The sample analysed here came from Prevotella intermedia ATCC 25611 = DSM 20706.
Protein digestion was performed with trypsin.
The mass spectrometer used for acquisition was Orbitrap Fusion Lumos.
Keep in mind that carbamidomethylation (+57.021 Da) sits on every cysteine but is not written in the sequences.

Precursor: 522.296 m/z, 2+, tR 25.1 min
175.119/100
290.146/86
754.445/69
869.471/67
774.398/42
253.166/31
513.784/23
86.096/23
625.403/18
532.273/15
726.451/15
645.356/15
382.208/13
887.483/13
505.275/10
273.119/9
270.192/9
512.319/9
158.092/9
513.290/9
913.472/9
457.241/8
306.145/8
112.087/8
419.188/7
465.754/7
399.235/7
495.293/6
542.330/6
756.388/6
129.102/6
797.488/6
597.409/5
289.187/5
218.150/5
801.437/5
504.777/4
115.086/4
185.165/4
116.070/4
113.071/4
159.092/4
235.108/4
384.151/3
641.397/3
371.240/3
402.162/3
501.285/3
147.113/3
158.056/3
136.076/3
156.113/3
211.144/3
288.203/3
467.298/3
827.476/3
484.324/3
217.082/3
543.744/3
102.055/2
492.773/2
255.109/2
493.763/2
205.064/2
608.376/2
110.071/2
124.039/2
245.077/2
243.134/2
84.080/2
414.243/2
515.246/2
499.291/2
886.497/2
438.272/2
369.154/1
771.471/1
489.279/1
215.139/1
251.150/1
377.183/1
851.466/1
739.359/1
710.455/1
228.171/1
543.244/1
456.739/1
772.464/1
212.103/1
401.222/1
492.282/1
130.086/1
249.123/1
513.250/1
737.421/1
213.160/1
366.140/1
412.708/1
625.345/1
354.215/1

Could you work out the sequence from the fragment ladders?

The neutral mass is 1042.577 Da for the 2+ precursor at m/z 522.296.

The y-ion series, read from the C-terminus, with a start of 19.018 (water plus a proton):
y1 175.119: +156.101 = R
y2 290.146: +115.027 = D
y3 419.188: +129.042 = E
y4 532.273: +113.085 = L/I
y5 645.356: +113.083 = L/I
y6 774.398: +129.042 = E
Mass difference, last y ion to MH+: 269.19 = a gap (could be L/I + R, in either order)

For the b series, read from the N-terminus and start from a proton (1.007):
b2 270.192: +269.185 = a gap (could be L/I + R, in either order)
b3 399.235: +129.043 = E
b4 512.319: +113.084 = L/I
b5 625.403: +113.084 = L/I
b6 754.445: +129.042 = E
b7 869.471: +115.026 = D
Gap between the last b ion and the whole peptide (MH+, less water): 156.10 = R

Result: <269.185>ELLEDR, incomplete where a mass is shown. Read L as L or I.

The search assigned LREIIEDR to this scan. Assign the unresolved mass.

269.185 = LR (calculated 269.185)
Its calculated mass is 1042.577 Da, and the precursor gives 1042.577.

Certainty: near certain, 99%
Annotated peaks:
mz,ion
175.12,y1
290.15,y2
754.45,b6
869.47,b7
774.40,y6
253.17,b2-NH3
513.78,precursor-NH3^2+
86.10,imm. L/I
625.40,b5
532.27,y4
726.45,a6
645.36,y5
382.21,b3-NH3
273.12,y2-NH3
270.19,b2
512.32,b4
158.09,y1-NH3
513.29,precursor-H2O^2+
913.47,y7-NH3
457.24,y7-NH3^2+
112.09,imm. R-NH3
419.19,y3
465.75,y7^2+
399.24,b3
495.29,b4-NH3
756.39,y6-H2O
597.41,a5
371.24,a3
402.16,y3-NH3
484.32,a4
217.08,internal ED-CO
102.06,imm. E
608.38,b5-NH3
245.08,internal ED
243.13,internal EI
515.25,y4-NH3
215.14,internal EI-CO
851.47,b7-H2O
737.42,b6-NH3